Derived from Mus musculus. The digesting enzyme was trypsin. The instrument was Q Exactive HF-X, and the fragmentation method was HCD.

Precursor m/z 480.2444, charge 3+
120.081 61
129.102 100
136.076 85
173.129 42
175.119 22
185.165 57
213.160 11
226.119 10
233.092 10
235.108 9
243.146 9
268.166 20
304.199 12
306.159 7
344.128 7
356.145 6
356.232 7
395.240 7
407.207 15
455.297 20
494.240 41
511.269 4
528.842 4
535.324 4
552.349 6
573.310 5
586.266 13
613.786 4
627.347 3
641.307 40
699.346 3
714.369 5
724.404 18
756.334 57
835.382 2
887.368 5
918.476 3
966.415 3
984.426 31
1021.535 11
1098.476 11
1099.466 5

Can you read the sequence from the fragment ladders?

Precursor record: m/z 480.2444 | charge 3+ | neutral mass 1437.711 Da.

The y ions, taken from the C-terminus, build up from water plus a proton (19.018):
y1 175.119: +156.101 = R
y2 306.159: +131.040 = M
y3 407.207: +101.048 = T
y4 494.240: +87.033 = S
y5 641.307: +147.067 = F
y6 756.334: +115.027 = D
y7 887.368: +131.034 = M
y8 984.426: +97.058 = P
y9 1098.476: +114.050 = N
How far from the last y ion to MH+? 340.24 = residues not identified by this step

b series | from N-terminus | start H+ (1.007):
b2 213.160: +212.153 = a gap that could be L/I + V
b4 455.297: +242.137 = a gap that could be E + L/I, or K + N
b5 552.349: +97.052 = P

Between the cleavages of b 213.160 and y 1098.476, by the precursor mass: 128.09 = K

So far the sequence reads {212.153}KNPMDFSTMR, with masses in place of the unread parts.

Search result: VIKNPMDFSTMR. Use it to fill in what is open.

The gap of 212.153 is VI, calculated 212.152.
The peptide's calculated mass is 1437.711 Da.

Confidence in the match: 0.99
Annotation:
| m/z | ion |
|---|---|
| 120.081 | imm F |
| 175.119 | y1 |
| 185.165 | a2 |
| 213.160 | b2 |
| 235.108 | int FS |
| 243.146 | int KN |
| 268.166 | b5-NH3²⁺ |
| 306.159 | y2 |
| 344.128 | int PMD |
| 356.232 | int IKN |
| 407.207 | y3 |
| 455.297 | b4 |
| 494.240 | y4 |
| 535.324 | b5-NH3 |
| 552.349 | b5 |
| 613.786 | y10²⁺ |
| 641.307 | y5 |
| 756.334 | y6 |
| 887.368 | y7 |
| 966.415 | y8-H2O |
| 984.426 | y8 |
| 1098.476 | y9 |